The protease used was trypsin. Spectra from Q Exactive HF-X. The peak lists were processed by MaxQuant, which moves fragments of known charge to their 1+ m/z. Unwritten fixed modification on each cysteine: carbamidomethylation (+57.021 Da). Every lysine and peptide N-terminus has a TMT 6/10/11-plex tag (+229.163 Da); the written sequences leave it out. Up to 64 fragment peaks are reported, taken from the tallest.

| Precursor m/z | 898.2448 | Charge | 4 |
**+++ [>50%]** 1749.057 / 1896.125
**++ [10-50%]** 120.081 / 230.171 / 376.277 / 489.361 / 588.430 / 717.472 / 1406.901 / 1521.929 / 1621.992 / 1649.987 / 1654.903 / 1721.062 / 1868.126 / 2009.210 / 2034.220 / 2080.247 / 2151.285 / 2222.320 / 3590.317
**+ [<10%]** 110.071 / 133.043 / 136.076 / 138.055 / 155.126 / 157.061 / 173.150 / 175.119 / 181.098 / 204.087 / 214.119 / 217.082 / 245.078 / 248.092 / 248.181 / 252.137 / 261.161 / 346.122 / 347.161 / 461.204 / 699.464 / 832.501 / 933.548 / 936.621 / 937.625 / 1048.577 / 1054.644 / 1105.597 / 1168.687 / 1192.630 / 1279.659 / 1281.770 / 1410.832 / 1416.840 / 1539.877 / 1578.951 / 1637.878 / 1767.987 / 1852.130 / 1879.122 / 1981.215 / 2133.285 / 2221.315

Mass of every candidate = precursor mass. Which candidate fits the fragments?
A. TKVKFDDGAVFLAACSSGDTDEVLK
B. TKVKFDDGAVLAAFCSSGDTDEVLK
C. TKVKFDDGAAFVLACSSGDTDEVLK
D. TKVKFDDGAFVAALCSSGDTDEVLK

Candidate A: TKVKFDDGAVFLAACSSGDTDEVLK.

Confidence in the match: very strong
Identified fragments:
1896.125,b11
1749.057,b10
2009.210,b12
1649.987,b9
489.361,y2
376.277,y1
2080.247,b13
1521.929,b7
230.171,cleaved tag
1406.901,b6
588.430,y3
1868.126,a11
1621.992,a9
120.081,imm F
1721.062,a10
2151.285,b14
717.472,y4
832.501,y5
133.043,imm C(cam)
1105.597,y8
1192.630,y9
2133.285,b14-H2O
1578.951,b8
699.464,y4-H2O
217.082,int(DT)
933.548,y6
1981.215,a12
1279.659,y10
245.078,int(DE)
1048.577,y7
261.161,int(FL)